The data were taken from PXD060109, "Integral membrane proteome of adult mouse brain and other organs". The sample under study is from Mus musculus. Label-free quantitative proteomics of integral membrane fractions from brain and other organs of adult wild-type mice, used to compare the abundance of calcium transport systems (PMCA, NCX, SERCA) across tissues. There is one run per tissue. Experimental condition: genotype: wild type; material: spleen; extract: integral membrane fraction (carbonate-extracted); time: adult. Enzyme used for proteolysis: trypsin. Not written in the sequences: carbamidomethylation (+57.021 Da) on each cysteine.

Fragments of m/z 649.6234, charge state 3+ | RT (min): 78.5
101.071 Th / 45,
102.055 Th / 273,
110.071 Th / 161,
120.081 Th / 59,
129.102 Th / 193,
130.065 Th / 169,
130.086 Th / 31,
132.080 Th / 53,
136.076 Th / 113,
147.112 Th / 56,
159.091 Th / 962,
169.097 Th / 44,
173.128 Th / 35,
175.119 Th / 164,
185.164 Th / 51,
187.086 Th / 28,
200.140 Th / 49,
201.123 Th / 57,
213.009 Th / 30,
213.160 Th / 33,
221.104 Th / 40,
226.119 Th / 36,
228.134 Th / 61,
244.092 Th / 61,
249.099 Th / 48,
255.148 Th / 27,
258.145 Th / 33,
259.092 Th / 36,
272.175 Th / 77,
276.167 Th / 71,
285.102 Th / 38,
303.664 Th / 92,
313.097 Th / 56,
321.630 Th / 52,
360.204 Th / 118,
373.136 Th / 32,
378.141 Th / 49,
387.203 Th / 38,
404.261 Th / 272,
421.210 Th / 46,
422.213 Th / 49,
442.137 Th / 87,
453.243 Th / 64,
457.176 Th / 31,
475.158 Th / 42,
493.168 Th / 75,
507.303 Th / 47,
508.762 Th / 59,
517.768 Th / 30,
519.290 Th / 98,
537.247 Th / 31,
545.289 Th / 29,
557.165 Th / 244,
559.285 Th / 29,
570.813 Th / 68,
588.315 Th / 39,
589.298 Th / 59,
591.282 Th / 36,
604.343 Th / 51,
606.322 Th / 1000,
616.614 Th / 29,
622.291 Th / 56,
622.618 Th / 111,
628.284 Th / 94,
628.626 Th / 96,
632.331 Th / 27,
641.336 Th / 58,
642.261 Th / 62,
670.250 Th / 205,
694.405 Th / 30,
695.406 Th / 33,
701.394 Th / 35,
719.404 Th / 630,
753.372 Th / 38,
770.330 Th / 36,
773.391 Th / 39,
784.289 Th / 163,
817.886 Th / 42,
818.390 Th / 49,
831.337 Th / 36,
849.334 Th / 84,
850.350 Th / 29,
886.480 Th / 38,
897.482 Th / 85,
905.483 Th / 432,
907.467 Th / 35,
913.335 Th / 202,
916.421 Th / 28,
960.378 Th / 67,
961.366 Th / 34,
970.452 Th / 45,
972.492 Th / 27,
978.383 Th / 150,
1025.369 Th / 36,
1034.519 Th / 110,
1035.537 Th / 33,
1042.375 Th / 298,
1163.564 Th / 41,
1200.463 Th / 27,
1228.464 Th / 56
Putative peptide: (+27.99)-M(+15.99)HEDINEEWISDKTR (highly likely)
Calculated mass: 1945.8476 Da
Error: +0.4 ppm
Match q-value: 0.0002
From protein: NADH-ubiquinone oxidoreductase 75 kDa subunit, mitochondrial (Ndufs1, Q91VD9)
Residues: 277-291
Order taken from the database: none
Fragment matches:
  606.322 y5
  159.091 W immonium
  719.404 y6
  905.483 y7
  1042.375 b8
  102.055 E immonium
  404.261 y3
  557.165 b4
  670.250 b5
  913.335 b7
  175.119 y1
  784.289 b6
  110.071 H immonium
  978.383 b8-CH4SO
  360.204 y6^2+
  1034.519 y8
  519.290 y4
  303.664 y5^2+
  442.137 b3
  849.334 b7-CH4SO
  493.168 b4-CH4SO
  276.167 y2
  453.243 y7^2+
  228.134 int IN
  244.092 int NE
  589.298 y5-NH3
  508.762 y8-H2O^2+
  201.123 int IS
  1228.464 b9
  313.097 b2
  378.141 b3-CH4SO
  200.140 int IN-CO
  818.390 y13^2+ isotope
  249.099 b2-CH4SO
  817.886 y13^2+
  1163.564 y9
  588.315 y5-H2O
  753.372 y12^2+
  285.102 a2
  387.203 int WIS
  591.282 y14^3+
  259.092 int EE
  173.128 int IS-CO
  701.394 y6-H2O
  373.136 int NEE
  457.176 b7^2+
  517.768 y8^2+
  1200.463 a9